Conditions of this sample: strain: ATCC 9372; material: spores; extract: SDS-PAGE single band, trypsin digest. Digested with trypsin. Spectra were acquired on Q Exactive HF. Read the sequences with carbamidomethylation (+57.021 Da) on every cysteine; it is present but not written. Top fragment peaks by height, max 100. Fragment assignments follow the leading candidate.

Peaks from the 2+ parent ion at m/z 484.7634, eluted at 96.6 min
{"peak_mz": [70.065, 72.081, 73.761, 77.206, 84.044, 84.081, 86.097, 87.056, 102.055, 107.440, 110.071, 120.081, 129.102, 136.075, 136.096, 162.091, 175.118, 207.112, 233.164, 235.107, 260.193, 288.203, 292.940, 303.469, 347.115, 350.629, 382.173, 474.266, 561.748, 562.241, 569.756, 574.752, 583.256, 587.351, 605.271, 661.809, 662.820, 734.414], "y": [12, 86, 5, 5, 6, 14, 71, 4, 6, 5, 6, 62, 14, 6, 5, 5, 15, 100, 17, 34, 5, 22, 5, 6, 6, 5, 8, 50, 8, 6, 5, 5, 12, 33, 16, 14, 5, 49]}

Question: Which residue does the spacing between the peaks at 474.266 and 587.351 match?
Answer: The separation is 113.085, consistent with leucine or isoleucine (L/I) at residue mass 113.084.

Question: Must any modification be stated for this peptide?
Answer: No modification to report.

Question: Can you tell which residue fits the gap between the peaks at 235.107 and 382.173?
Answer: They sit 147.066 apart, and that matches phenylalanine (F) (residue mass 147.068).

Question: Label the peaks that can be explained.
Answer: 175.118 y(1) +R; 288.203 y(2) +L; 474.266 y(4) +GE; 587.351 y(5) +I; 734.414 y(6) +F; 235.107 b(2) +SF; 382.173 b(3) +F; 207.112 a(2); 84.044 immonium E-H2O; 86.097 immonium L/I; 102.055 immonium E; 120.081 immonium F

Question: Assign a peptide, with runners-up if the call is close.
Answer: SFFIGELR
Conf.: confident, 99%